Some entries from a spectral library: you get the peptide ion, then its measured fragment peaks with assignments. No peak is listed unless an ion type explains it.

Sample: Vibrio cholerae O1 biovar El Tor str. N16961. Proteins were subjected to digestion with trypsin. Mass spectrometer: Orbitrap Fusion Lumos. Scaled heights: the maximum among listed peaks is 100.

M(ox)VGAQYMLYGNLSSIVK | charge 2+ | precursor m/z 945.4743
1) 101.071 39 <imm(Q)>
2) 129.103 53 <y1-H2O>
3) 130.086 22 <y1-NH3>
4) 136.076 100 <imm(Y)>
5) 147.113 48 <y1>
6) 183.112 17 <b2-CH4SO>
7) 219.116 32 <a2>
8) 240.134 16 <b3-CH4SO>
9) 246.181 22 <y2>
10) 247.111 30 <b2>
11) 304.130 24 <b3>
12) 311.171 29 <b4-CH4SO>
13) 375.169 16 <b4>
14) 533.326 17 <y5>
15) 817.482 47 <y8>
16) 980.545 46 <y9>
17) 1093.623 42 <y10>
18) 1224.644 16 <y11>
19) 1387.744 15 <y12>
Estimated confidence: 95%